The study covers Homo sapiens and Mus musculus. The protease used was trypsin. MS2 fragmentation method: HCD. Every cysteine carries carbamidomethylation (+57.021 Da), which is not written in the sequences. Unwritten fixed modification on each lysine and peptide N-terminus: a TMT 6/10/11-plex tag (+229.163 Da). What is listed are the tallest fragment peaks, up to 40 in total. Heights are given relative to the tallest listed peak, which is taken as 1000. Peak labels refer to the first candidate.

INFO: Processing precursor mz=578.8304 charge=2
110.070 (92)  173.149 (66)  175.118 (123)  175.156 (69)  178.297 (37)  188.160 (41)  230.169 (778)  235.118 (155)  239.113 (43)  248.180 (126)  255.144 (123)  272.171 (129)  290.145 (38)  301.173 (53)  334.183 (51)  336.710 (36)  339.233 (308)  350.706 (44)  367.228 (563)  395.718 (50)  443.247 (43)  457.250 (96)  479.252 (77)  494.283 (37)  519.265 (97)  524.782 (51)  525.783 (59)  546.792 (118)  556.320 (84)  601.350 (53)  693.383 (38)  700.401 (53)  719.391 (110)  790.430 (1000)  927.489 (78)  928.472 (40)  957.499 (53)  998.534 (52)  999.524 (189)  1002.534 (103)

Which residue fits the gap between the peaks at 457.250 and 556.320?
For a gap of 99.070, the match is valine (V), with residue mass 99.068.

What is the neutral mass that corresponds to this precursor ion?
That works out to 1155.646 Da: (m/z − 1.00728) × 2.

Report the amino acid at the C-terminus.
Arginine [R].

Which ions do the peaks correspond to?
175.118 is y1; 272.171 is y2; 457.250 is y4; 556.320 is y5; 693.383 is y6; 790.430 is y7; 395.718 is y7^2+; 367.228 is b1; 700.401 is b4; 350.706 is b4^2+; 443.247 is b6^2+; 255.144 is y2-NH3; 339.233 is a1; 235.118 is int. PH; 334.183 is int. PHV; 519.265 is int. PHVAN; 110.070 is H immonium; 230.169 is intact tag

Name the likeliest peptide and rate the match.
HPHVANPR - very high, 99%